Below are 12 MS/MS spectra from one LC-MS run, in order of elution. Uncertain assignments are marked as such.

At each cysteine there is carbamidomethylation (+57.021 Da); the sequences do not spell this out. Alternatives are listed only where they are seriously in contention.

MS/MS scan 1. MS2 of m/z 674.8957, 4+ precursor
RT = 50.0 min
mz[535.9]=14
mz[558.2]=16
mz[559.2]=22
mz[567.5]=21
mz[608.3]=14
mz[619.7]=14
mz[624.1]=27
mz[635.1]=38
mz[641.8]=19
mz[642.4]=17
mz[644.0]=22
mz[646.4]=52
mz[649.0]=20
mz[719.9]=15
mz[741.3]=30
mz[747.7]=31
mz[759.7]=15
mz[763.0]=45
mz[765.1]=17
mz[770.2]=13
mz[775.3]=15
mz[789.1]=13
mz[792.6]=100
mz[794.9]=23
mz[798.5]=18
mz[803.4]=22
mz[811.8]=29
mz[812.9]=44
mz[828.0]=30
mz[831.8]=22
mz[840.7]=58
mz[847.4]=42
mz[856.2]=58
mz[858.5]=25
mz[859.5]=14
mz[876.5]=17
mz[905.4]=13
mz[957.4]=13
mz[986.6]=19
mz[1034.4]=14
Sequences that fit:
1. DTVSRVSLKQGAKARNLAARKAITAA (90%)
Matched intensity: 17%
Cleavages seen: 4 of 25
Peak annotations: b5 559.2, b23(3+) 812.9, y17(2+) 856.2, b8 858.5, b8 isotope 859.5, b9 986.6

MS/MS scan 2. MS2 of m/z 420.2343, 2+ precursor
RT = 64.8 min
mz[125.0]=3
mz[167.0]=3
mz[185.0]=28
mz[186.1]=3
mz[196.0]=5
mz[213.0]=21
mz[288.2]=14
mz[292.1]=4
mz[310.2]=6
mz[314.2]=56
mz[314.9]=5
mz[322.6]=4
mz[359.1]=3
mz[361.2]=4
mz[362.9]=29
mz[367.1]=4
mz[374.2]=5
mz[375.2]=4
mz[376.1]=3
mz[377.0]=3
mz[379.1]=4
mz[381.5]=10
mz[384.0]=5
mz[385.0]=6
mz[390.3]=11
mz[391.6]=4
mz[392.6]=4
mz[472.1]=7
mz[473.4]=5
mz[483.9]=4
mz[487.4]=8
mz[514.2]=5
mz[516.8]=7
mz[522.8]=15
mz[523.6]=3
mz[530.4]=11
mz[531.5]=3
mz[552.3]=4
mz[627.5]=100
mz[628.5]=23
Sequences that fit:
1. DPPLEIR (85%)
Matched intensity: 67%
Cleavages seen: 4 of 6
Peak annotations: a2 185.0, b2 213.0, y2 288.2, b3-H2O 292.1, b3 310.2, y5(2+) 314.2, y6(2+) 362.9, y4 530.4, y4 isotope 531.5, b5 552.3, y5 627.5, y5 isotope 628.5

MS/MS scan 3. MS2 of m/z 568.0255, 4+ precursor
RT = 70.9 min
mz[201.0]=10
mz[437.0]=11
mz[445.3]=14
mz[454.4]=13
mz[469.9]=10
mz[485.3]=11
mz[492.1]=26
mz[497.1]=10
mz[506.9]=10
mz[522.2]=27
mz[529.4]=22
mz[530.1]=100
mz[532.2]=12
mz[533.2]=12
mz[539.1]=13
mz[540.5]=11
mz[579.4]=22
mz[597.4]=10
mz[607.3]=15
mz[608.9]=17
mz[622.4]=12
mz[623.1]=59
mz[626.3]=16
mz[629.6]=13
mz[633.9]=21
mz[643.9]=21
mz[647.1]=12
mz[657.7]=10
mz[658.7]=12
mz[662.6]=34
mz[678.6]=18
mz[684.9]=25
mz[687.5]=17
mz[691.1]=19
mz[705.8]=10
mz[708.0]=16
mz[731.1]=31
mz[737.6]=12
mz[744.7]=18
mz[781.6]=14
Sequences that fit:
1. DLATPQPSTFPQPPVESHSSF (60%)
Peak annotations: y8(2+) 445.3, b10(2+) 530.1, b6 626.3, b13(2+) 691.1

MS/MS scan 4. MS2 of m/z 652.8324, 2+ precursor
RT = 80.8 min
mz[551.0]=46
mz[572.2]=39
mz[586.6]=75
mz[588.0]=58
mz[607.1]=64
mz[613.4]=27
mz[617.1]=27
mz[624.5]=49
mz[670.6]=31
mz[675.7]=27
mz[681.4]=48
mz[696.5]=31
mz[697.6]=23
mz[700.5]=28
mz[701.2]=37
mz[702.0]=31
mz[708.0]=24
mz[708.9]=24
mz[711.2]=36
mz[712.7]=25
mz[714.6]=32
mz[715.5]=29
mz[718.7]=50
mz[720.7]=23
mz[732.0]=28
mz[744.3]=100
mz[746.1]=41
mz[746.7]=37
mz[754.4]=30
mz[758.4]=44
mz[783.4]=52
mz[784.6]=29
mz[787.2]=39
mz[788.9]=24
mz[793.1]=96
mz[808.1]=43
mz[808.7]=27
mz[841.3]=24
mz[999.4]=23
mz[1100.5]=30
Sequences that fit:
1. DIRGQALSSATW (35%)
Peak annotations: y5 or b11(2+) 551.0, b7 754.4, b8 841.3, b10 999.4, b11 1100.5

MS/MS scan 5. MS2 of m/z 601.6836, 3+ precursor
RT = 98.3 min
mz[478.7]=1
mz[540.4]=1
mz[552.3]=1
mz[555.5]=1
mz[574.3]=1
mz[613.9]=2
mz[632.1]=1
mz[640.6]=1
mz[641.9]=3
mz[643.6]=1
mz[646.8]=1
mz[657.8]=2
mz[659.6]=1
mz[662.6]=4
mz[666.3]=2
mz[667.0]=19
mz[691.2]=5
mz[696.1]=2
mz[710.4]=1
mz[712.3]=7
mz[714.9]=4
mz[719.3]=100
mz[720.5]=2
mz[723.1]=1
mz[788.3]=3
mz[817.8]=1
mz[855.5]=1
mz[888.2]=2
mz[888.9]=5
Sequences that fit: no reliable match

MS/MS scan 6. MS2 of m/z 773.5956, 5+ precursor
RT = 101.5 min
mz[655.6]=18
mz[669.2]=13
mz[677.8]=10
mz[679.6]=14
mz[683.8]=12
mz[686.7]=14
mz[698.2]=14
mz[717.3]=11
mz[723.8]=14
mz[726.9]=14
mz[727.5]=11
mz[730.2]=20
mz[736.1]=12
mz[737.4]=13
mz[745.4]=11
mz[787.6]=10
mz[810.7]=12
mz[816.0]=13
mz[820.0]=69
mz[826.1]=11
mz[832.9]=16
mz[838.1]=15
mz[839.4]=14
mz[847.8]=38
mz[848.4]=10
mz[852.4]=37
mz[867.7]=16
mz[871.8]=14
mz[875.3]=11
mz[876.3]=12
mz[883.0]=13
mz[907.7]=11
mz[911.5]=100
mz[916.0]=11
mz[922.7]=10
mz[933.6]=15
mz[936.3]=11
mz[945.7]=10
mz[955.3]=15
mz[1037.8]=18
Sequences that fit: unidentified

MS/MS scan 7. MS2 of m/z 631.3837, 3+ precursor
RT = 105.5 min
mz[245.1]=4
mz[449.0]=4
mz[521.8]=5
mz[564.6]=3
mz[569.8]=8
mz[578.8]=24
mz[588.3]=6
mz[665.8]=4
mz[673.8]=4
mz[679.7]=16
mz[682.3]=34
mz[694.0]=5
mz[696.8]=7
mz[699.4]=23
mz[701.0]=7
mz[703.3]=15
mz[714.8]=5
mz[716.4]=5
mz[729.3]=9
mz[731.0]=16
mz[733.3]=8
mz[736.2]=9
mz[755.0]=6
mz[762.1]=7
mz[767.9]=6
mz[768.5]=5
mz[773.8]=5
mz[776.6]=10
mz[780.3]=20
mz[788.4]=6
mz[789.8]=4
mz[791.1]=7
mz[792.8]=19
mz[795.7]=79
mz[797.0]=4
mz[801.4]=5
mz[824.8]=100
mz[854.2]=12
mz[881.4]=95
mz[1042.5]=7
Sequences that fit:
1. DAFVSVNPKPRPILILL (90%)
Matched intensity: 40%
Cleavages seen: 6 of 16
Peak annotations: y2 245.1, y15(3+) 569.8, b7-NH3 716.4, b7 733.3, b14(2+) 767.9, y14(2+) 780.3, b15(2+) 824.8, b16(2+) 881.4

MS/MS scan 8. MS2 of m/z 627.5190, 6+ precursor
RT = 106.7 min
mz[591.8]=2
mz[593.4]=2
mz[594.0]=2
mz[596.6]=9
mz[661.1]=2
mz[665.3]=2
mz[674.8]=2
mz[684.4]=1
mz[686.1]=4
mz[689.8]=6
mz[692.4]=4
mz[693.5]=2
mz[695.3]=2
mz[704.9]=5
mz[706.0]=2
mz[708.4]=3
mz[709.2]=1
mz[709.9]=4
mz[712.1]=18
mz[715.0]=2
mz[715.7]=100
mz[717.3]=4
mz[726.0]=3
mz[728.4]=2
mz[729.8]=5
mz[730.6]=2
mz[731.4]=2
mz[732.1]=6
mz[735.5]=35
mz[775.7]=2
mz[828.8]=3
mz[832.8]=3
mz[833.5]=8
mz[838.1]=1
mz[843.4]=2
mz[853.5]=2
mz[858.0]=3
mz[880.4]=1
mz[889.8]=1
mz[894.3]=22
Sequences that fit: no peptide assigned

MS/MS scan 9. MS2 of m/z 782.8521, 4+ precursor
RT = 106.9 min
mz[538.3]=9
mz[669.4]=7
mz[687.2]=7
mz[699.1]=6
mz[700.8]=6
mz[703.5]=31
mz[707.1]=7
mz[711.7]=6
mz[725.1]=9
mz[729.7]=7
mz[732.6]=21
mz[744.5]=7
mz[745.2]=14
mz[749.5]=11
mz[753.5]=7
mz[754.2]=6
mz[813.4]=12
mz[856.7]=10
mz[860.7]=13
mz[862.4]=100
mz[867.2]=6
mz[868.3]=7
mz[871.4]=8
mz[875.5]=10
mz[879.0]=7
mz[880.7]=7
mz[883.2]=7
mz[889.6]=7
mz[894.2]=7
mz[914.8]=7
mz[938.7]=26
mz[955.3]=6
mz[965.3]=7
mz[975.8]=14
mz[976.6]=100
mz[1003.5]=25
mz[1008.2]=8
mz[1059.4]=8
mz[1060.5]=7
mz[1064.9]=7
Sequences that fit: not identified

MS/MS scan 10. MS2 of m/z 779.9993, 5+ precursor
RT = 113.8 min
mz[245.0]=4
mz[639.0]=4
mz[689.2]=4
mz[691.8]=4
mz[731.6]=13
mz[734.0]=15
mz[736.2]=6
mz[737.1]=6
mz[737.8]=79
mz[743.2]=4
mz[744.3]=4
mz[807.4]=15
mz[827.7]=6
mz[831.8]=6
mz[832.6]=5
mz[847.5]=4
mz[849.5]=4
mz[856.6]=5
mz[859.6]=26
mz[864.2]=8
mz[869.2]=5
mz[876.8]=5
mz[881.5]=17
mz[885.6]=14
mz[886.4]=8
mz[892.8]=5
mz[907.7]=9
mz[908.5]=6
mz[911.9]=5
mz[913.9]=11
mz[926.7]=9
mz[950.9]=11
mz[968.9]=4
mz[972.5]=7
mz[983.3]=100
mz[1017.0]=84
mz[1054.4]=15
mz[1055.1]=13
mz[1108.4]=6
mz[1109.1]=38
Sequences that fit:
1. DEISQYITPEDSVLLEKLENIYVERFNEKEPR (90%)
Matched intensity: 46%
Cleavages seen: 10 of 31
Peak annotations: b2 245.0, y11(2+) 734.0, b6 736.2, y19(3+) 807.4, y13(2+) 847.5, b7 849.5, y22(3+) 907.7, y14(2+) 911.9, y23(3+) 950.9, y24(3+) 983.3, y25(3+) 1017.0, y26(3+) 1054.4

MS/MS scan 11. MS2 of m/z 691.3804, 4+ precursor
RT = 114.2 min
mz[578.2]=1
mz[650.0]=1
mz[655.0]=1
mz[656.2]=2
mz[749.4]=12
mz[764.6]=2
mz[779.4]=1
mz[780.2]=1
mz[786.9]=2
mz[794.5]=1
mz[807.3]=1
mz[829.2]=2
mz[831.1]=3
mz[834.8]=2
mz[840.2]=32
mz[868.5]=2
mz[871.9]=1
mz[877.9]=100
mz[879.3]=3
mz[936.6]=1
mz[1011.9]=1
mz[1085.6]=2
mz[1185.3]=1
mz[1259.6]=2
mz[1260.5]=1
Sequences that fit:
1. DFAQFLTEGFKARNLPIRIEAVIN (30%)
Peak annotations: b22(3+) 840.2, y15-H2O(2+) 868.5, y15(2+) or b23(3+) 877.9

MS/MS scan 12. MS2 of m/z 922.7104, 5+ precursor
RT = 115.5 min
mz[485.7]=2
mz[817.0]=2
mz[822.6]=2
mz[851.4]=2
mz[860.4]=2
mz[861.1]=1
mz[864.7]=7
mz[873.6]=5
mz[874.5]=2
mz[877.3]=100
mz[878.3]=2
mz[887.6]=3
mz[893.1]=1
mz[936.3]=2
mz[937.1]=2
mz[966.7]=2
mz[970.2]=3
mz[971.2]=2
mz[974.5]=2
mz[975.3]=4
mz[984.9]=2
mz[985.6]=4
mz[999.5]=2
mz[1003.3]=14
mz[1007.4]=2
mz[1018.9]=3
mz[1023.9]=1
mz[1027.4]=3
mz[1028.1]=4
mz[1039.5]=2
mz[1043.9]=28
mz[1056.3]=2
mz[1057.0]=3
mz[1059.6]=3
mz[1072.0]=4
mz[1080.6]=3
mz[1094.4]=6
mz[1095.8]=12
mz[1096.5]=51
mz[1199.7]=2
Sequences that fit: none found

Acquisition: The analysed material came from Schizosaccharomyces pombe OY26. Experimental condition: strain: oy26; material: whole cell lysate; extract: in-gel digest with AspN. Protein cleavage by Asp-N. The mass spectrometer used was LTQ Orbitrap Elite, with CID as the fragmentation method. MS2 resolution: low (0.5 m/z tolerance).